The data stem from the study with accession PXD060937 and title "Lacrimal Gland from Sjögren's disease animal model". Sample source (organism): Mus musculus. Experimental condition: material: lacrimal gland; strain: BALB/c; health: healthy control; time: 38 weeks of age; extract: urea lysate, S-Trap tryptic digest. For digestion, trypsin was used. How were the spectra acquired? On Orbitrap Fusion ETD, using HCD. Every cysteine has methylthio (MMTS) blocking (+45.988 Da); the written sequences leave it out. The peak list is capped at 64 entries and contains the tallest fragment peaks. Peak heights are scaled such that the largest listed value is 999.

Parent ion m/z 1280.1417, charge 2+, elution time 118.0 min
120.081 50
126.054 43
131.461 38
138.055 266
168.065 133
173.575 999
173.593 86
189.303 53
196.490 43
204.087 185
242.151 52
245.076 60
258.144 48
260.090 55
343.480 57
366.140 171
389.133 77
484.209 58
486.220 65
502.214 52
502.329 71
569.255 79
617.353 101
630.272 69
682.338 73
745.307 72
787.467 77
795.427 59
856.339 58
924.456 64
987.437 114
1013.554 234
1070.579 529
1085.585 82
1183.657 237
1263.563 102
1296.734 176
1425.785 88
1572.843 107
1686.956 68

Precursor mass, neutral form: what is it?
Result 2558.269 Da; calc: (m/z − 1.00728) × 2.

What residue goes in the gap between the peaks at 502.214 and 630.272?
Gap: 128.058 | Match: glutamine (Q) | Residue mass: 128.059

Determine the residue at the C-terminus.
Lysine, K.

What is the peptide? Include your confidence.
SGDELQDELFELLGPEGLDLIEK, probability 99%

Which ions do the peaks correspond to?
120.081 -> F immonium, 242.151 -> internal LQ, 245.076 -> internal DE, 258.144 -> y2-H2O, 260.090 -> b3, 389.133 -> b4, 484.209 -> b5-H2O, 486.220 -> internal DELQ, 502.214 -> b5, 502.329 -> y4, 617.353 -> y5, 630.272 -> b6, 745.307 -> b7, 787.467 -> y7, 856.339 -> b8-H2O, 987.437 -> b9, 1013.554 -> y9, 1070.579 -> y10, 1183.657 -> y11, 1263.563 -> b11, 1296.734 -> y12, 1425.785 -> y13, 1572.843 -> y14

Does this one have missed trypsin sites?
No missed cleavages.

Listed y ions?
y4, y5, y7, y9, y10, y11, y12, y13 and y14.

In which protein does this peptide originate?
Activating signal cointegrator 1 complex subunit 3 (Ascc3, E9PZJ8), residues 260 to 282.

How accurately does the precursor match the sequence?
Against the calculated m/z of 1280.1392, the error is +1.9 ppm.